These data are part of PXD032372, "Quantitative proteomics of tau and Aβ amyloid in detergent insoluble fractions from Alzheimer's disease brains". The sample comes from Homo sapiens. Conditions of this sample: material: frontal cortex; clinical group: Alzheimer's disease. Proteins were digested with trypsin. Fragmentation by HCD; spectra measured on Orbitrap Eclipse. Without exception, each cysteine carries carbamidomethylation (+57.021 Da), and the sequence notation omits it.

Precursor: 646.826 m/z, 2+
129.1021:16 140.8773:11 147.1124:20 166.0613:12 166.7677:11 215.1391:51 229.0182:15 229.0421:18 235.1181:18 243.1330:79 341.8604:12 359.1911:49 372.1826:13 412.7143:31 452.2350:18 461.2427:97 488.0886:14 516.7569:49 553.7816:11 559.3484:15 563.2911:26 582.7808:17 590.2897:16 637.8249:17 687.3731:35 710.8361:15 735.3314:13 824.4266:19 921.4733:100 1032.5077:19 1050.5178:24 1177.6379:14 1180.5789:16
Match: IEEPHEAKPDK (almost certain)
Mods: none; Matched intensity: 80%; Bonds covered: 8 of 10; Order not fixed by the main ion series: A7-K8, P9-D10
Peak assignments: {"129.1021": "y1-H2O", "147.1124": "y1", "215.1391": "a2", "235.1181": "int. PH", "243.1330": "b2", "359.1911": "y3", "372.1826": "b3", "412.7143": "y7++", "452.2350": "y8-H2O++", "461.2427": "y8++", "516.7569": "y9-H2O++", "563.2911": "int. PHEAK", "590.2897": "y10++", "637.8249": "prec-H2O++", "687.3731": "y6", "735.3314": "b6", "824.4266": "y7", "921.4733": "y8", "1032.5077": "y9-H2O", "1050.5178": "y9"}